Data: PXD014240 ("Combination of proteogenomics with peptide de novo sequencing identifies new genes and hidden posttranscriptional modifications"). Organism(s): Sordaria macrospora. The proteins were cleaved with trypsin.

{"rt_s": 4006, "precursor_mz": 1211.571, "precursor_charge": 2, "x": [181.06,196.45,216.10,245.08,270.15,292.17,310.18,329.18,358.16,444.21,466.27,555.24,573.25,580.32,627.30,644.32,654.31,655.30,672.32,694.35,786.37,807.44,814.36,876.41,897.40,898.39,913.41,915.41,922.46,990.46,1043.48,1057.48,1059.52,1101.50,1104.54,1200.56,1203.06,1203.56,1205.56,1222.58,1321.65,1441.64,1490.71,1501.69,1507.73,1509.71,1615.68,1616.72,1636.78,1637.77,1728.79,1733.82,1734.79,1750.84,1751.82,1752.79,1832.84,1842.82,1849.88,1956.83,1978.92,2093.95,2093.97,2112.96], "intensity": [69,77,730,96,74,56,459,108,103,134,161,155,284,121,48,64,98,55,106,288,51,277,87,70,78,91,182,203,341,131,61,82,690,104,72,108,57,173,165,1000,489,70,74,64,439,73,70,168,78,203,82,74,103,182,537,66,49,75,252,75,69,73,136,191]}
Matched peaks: y2 = 310.18, y4 = 466.27, y5 = 580.32, y6 = 694.35, y7 = 807.44, y8 = 922.46, y9 = 1059.52, y10 = 1222.58, y11 = 1321.65, y12 = 1507.73, y13 = 1636.78, y14 = 1750.84, y15 = 1849.88, y16 = 1978.92, y17 = 2093.95, b2 = 216.10, b3 = 329.18, b4 = 444.21, b5 = 573.25, b6 = 672.32, b7 = 786.37, b8 = 915.41, b9 = 1101.50, b10 = 1200.56, b13 = 1615.68, b14 = 1728.79, b15 = 1842.82, b18 = 2112.96, y2-H2O = 292.17, y10-NH3 = 1205.56, y12-NH3 = 1490.71, y14-NH3 = 1733.82, y15-NH3 = 1832.84, b5-H2O = 555.24, b6-H2O = 654.31, b6-NH3 = 655.30, b8-H2O = 897.40, b8-NH3 = 898.39, b15-NH3^2 = 913.41, a6 = 644.32, p-NH3^2 = 1203.06, internal DE = 245.08, internal IDE = 358.16
Putative peptide: SQIDEVNEWVYHDINNGVYK
Conf.: 0.99
Molecular formula: C108H156N28O36 | Calculated mass: 2421.1237 Da | Explained intensity: 78% | Backbone bonds with an ion: 16 of 19 | Species: Sordaria macrospora | Neutral mass: 2421.127 Da | Residues the ladder does not order: S1-Q2, G17-V18, Y19-K20